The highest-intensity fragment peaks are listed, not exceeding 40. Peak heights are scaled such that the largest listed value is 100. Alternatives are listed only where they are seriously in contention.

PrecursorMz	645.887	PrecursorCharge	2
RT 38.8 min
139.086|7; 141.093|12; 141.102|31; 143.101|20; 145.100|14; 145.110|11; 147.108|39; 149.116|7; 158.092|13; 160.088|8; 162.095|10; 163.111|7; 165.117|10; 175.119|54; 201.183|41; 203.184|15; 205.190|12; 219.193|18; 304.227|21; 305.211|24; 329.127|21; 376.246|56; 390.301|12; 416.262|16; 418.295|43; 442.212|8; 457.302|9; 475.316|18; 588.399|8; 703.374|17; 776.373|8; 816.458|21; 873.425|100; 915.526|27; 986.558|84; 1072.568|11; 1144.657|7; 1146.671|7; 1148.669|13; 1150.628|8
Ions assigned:
* 175.119 = y1
* 416.262 = y3
* 703.374 = y6
* 816.458 = y7
* 915.526 = y8
* 376.246 = b1
* 475.316 = b2
* 588.399 = b3
* 158.092 = y1-NH3
* 305.211 = intact tag
Rank 1: [iTRAQ8plex]-AVLSAEQLR (prob. 99%)
Chemical formula: C49[13C]7H99N16[15N]O17
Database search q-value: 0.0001
Protein match: Serpin H1 (SERPINH1, P50454)
Protein positions: 95-103
Observed mass: 1289.759 Da
Stretches of unproven order: S4-E6, Q7-L8

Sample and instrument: The sample was obtained from Homo sapiens. Sample details: material: uterosacral ligament connective tissue. The protein sample was treated with trypsin for digestion. The measurements were made on Q Exactive.